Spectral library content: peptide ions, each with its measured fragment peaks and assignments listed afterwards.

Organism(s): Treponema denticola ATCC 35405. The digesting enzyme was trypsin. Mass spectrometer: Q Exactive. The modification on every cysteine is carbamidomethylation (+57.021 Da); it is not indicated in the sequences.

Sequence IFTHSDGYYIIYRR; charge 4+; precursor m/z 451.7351
Peak: 120.08 / 79.4 F immonium
Peak: 128.11 / 3.7
Peak: 129.10 / 47.0
Peak: 130.09 / 17.1
Peak: 136.08 / 100.0 Y immonium
Peak: 143.12 / 9.4
Peak: 147.11 / 22.3
Peak: 158.09 / 3.3 y1-17
Peak: 159.09 / 12.0
Peak: 166.06 / 3.4
Peak: 167.09 / 11.0
Peak: 171.11 / 3.4
Peak: 173.13 / 10.1
Peak: 175.12 / 48.1 y1
Peak: 176.11 / 21.0
Peak: 187.14 / 84.6
Peak: 191.12 / 9.4
Peak: 195.09 / 12.2
Peak: 199.18 / 14.5 int II-28
Peak: 201.12 / 18.3
Peak: 207.11 / 27.8
Peak: 215.14 / 10.4
Peak: 217.13 / 20.1
Peak: 219.11 / 5.3
Peak: 221.13 / 10.1
Peak: 225.10 / 8.1 int HS
Peak: 226.12 / 7.1
Peak: 227.18 / 9.6 int II
Peak: 233.16 / 9.1 a2
Peak: 239.11 / 17.5 int TH
Peak: 245.13 / 8.1
Peak: 249.16 / 7.5
Peak: 251.15 / 5.3
Peak: 260.09 / 10.4 int SDG
Peak: 261.16 / 20.6 b2
Peak: 291.66 / 6.3
Peak: 314.21 / 12.0
Peak: 374.24 / 11.7
Peak: 395.16 / 6.4
Peak: 425.23 / 7.2
Peak: 442.26 / 7.5 y6^2
Peak: 475.57 / 16.3
Peak: 477.26 / 9.9 y3-17
Peak: 481.58 / 17.7 y11^3
Peak: 481.77 / 12.3
Peak: 485.25 / 7.7
Peak: 487.32 / 12.8
Peak: 494.28 / 6.5 y3
Peak: 552.30 / 66.6 y8^2
Peak: 582.30 / 14.1
Peak: 590.34 / 20.0 y4-17
Peak: 607.37 / 7.8 y4
Peak: 609.82 / 18.1 y9^2
Peak: 644.33 / 7.5 y10-18^2
Peak: 653.33 / 61.2 y10^2
Peak: 658.32 / 13.1
Peak: 674.38 / 5.9
Peak: 675.39 / 15.7
Peak: 687.44 / 20.1
Peak: 703.43 / 13.7 y5-17
Peak: 721.86 / 12.1 y11^2
Peak: 866.49 / 7.7 y6-17
Peak: 875.47 / 3.6
Peak: 1131.55 / 3.4
How sure: almost certain

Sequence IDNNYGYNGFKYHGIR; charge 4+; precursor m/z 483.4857
Peak: 120.08 / 9.6 F immonium
Peak: 129.10 / 18.4
Peak: 130.09 / 4.4
Peak: 136.08 / 51.7 Y immonium
Peak: 142.12 / 3.1
Peak: 143.08 / 1.8
Peak: 143.12 / 5.7
Peak: 147.11 / 8.1
Peak: 157.13 / 2.9
Peak: 169.13 / 2.0
Peak: 172.07 / 2.4
Peak: 175.12 / 5.5 y1
Peak: 183.11 / 2.1
Peak: 184.07 / 2.1
Peak: 185.06 / 1.9
Peak: 185.13 / 2.5
Peak: 187.14 / 100.0
Peak: 193.10 / 5.5
Peak: 195.04 / 2.0
Peak: 201.12 / 2.9 a2
Peak: 211.14 / 1.8
Peak: 212.07 / 3.8
Peak: 213.05 / 1.8
Peak: 215.14 / 18.8
Peak: 221.09 / 3.5
Peak: 223.16 / 3.0
Peak: 229.10 / 1.2
Peak: 229.12 / 1.9 b2
Peak: 230.08 / 3.7
Peak: 233.09 / 1.1
Peak: 241.65 / 1.7 y4^2
Peak: 249.16 / 2.6
Peak: 250.12 / 2.2
Peak: 256.17 / 8.7
Peak: 258.14 / 3.0
Peak: 276.15 / 3.9
Peak: 278.11 / 2.8
Peak: 286.18 / 3.6
Peak: 301.13 / 1.1
Peak: 319.14 / 2.1 int NGF
Peak: 333.18 / 17.8
Peak: 344.12 / 2.0 int DNN
Peak: 345.22 / 7.9 y3
Peak: 350.13 / 3.2
Peak: 457.21 / 1.8 b4
Peak: 465.26 / 1.9 y4-17
Peak: 489.27 / 2.0 y8^2
Peak: 496.24 / 14.7
Peak: 537.78 / 2.1 y9-17^2
Peak: 546.29 / 3.4 y9^2
Peak: 605.30 / 1.1
Peak: 609.32 / 8.2
Peak: 627.82 / 1.1 y10^2
Peak: 628.32 / 1.7 y5-17
Peak: 645.35 / 13.6 y5
Peak: 647.82 / 1.7 y11-17^2
Peak: 656.34 / 3.9 y11^2
Peak: 680.36 / 9.7
Peak: 715.35 / 1.0
Peak: 751.40 / 42.0
Peak: 773.44 / 6.3 y6
Peak: 864.49 / 1.8
Peak: 920.51 / 2.1 y7
Peak: 977.52 / 3.1 y8
How sure: almost certain